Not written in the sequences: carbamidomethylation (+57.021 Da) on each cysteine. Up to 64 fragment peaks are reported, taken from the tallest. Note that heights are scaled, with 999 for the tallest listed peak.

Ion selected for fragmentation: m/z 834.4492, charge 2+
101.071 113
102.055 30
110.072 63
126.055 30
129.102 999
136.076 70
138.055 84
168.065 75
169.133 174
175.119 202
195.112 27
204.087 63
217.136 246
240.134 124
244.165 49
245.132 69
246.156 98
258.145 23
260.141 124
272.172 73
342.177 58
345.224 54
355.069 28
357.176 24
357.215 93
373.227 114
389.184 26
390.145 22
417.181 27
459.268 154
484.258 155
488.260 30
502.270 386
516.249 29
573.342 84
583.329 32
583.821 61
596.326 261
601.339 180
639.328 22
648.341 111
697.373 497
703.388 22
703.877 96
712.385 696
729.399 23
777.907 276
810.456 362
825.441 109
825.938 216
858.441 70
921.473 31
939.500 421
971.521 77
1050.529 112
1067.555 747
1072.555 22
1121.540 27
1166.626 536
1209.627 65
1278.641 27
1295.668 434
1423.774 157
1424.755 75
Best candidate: LMKEVQEITHNVAR (0.99)
Formula: C71H122N22O22S
Error: +0.8 ppm
Matched intensity: 80%
Bond coverage: 13 of 13
Taxon: Homo sapiens
Residues the ladder does not order: none
Ions assigned:
101.071 113 Q immonium
102.055 30 E immonium
110.072 63 H immonium
126.055 30 none
129.102 999 none
136.076 70 none
138.055 84 none
168.065 75 none
169.133 174 none
175.119 202 y(1)
195.112 27 none
204.087 63 none
217.136 246 a(2)
240.134 124 internal KE-H2O
244.165 49 none
245.132 69 b(2)
246.156 98 y(2)
258.145 23 internal KE
260.141 124 internal MK
272.172 73 none
342.177 58 none
345.224 54 y(3)
355.069 28 none
357.176 24 internal EVQ
357.215 93 internal KEV
373.227 114 b(3)
389.184 26 internal MKE
390.145 22 none
417.181 27 none
459.268 154 y(4)
484.258 155 b(4)-H2O
488.260 30 none
502.270 386 b(4)
516.249 29 none
573.342 84 a(5)
583.329 32 b(5)-H2O
583.821 61 y(10)(2+)
596.326 261 y(5)
601.339 180 b(5)
639.328 22 y(11)-H2O(2+)
648.341 111 y(11)(2+)
697.373 497 y(6)
703.388 22 y(12)-H2O(2+)
703.877 96 y(12)-NH3(2+)
712.385 696 y(12)(2+)
729.399 23 b(6)
777.907 276 y(13)(2+)
810.456 362 y(7)
825.441 109 precursor-H2O(2+)
825.938 216 precursor-NH3(2+)
858.441 70 b(7)
921.473 31 none
939.500 421 y(8)
971.521 77 b(8)
1050.529 112 y(9)-NH3
1067.555 747 y(9)
1072.555 22 none
1121.540 27 none
1166.626 536 y(10)
1209.627 65 b(10)
1278.641 27 y(11)-NH3
1295.668 434 y(11)
1423.774 157 y(12)
1424.755 75 none

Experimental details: Sampled organism(s): Homo sapiens. Sample details: material: ejaculated spermatozoa. The proteins underwent trypsin digestion. Fragmentation method: HCD.